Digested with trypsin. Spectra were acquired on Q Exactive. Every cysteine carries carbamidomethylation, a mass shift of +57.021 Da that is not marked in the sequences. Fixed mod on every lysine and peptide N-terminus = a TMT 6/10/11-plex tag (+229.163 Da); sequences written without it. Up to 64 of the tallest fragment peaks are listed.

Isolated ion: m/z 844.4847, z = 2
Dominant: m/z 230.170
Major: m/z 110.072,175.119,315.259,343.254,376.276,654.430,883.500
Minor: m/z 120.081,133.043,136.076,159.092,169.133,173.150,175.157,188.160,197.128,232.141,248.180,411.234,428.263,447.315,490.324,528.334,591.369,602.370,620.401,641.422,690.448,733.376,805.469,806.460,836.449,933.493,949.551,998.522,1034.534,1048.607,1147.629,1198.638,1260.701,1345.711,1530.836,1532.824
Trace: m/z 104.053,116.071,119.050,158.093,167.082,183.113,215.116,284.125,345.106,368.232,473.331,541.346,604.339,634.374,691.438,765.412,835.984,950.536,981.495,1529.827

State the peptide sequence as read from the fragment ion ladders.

The precursor, m/z 844.4847 with charge state 2+, has neutral mass 1686.955 Da.

Series: y; read from: C-terminus; start: water plus a proton (19.018):
y1 175.119: +156.101 = R
y2 232.141: +57.022 = G
y4 428.263: +196.122 = a gap, perhaps P + V
y5 541.346: +113.083 = L/I
y6 654.430: +113.084 = L/I
y8 883.500: +229.070 = a gap, perhaps D + N
y9 998.522: +115.022 = D
y11 1198.638: +200.116 = a gap, perhaps L/I + S, or T + V
y12 1345.711: +147.073 = F
Remainder from the last y ion to MH+: 342.25 = L/I with the terminal +229.16

b fragments, read from the N-terminus, starting with one proton (1.007):
b1 343.254: +342.247 = L/I with the terminal +229.16
b2 490.324: +147.070 = F
b3 591.369: +101.045 = T
b4 690.448: +99.079 = V
b5 805.469: +115.021 = D
b7 1034.534: +229.065 = a gap, perhaps D + N
b8 1147.629: +113.095 = L/I
b9 1260.701: +113.072 = L/I

What the steps support is LFTVD<229.065>LL<196.122>GR; they leave the rest open. Read L as L or I.

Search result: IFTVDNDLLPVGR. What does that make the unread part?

229.065: ND, 229.070 by calculation
196.122: PV, 196.121 by calculation
Total: 1686.951 Da calculated, 1686.955 Da from the precursor.

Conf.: confident, 99%
Labelled peaks: 175.119 -> y1 +R; 232.141 -> y2 +G; 428.263 -> y4 +PV; 541.346 -> y5 +L; 654.430 -> y6 +L; 883.500 -> y8 +ND; 998.522 -> y9 +D; 1198.638 -> y11 +TV; 1345.711 -> y12 +F; 343.254 -> b1 +I; 490.324 -> b2 +F; 591.369 -> b3 +T; 690.448 -> b4 +V; 805.469 -> b5 +D; 1034.534 -> b7 +ND; 1147.629 -> b8 +L; 1260.701 -> b9 +L; 158.093 -> y1-17; 215.116 -> y2-17; 411.234 -> y4-17; 981.495 -> y9-17; 315.259 -> a1; 835.984 -> precursor-17^2+; 169.133 -> internal PV-28; 197.128 -> internal PV; 345.106 -> internal DND; 120.081 -> imm(F); 230.170 -> intact tag